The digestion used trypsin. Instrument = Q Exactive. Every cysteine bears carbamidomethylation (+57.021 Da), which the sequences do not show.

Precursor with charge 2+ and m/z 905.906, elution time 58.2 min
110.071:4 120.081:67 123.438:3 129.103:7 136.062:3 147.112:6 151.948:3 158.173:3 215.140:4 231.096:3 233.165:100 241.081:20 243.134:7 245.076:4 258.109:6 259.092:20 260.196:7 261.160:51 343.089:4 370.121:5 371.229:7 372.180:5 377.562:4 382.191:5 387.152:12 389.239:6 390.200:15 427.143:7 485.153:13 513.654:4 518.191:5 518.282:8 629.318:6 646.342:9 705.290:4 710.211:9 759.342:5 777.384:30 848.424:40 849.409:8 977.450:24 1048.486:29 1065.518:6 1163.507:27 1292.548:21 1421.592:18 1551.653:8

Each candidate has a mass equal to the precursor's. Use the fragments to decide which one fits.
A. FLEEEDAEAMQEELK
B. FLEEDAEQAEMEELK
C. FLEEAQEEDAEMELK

A, that is, FLEEEDAEAMQEELK.

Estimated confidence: firm
Assignments: a2 233.165; immonium F 120.081; b2 261.160; y7 848.424; y6 777.384; y9 1048.486; y10 1163.507; y8 977.450; y11 1292.548; int(EE-H2O) 241.081; int(EE) 259.092; y12 1421.592; b3 390.200; int(QEE) 387.152; y5 646.342; y4 518.282; y2 260.196; y3-H2O 371.229; int(LE) 243.134; y1-H2O 129.103; int(QE) 258.109; y5-NH3 629.318; y1 147.112; y3 389.239; int(MQEE) 518.191; int(ED) 245.076; int(LE-CO) 215.140; int(EE-CO) 231.096